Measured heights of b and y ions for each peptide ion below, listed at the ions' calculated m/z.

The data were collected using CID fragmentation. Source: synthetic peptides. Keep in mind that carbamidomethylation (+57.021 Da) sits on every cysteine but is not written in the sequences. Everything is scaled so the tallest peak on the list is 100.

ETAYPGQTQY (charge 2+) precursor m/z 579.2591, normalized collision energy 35
182.081 8 y1
302.135 6 b3
310.140 2 y2
411.187 10 y3
465.198 46 b4
562.251 11 b5
596.267 2 y5
693.320 100 y6
747.331 13 b7
848.378 3 b8
856.384 4 y7
976.437 15 b9

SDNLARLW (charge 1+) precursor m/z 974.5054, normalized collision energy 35
430.193 1 b4
474.282 1 y3
501.230 2 b5
657.331 14 b6
658.404 2 y5
770.416 7 b7
772.446 100 y6

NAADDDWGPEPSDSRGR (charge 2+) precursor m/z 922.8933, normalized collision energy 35
388.242 3 y3
475.274 21 y4
500.744 2 y9++
529.255 3 y10++
602.205 3 b6
622.294 100 y11++
679.808 35 y12++
737.321 32 y13++
774.385 16 y7
788.285 2 b7
794.835 2 y14++
830.353 3 y15++
845.306 2 b8
865.872 2 y16++
1000.481 2 y9
1057.502 2 y10
1071.401 5 b10
1243.581 11 y11
1370.513 8 b13

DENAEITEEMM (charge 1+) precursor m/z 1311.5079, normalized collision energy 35
539.184 1 y4
559.199 5 b5
640.232 5 y5
672.284 16 b6
753.316 7 y6
773.331 10 b7
882.358 4 y7
902.374 20 b8
953.395 1 y8
1031.416 72 b9
1067.438 3 y9
1162.457 100 b10
1196.481 3 y10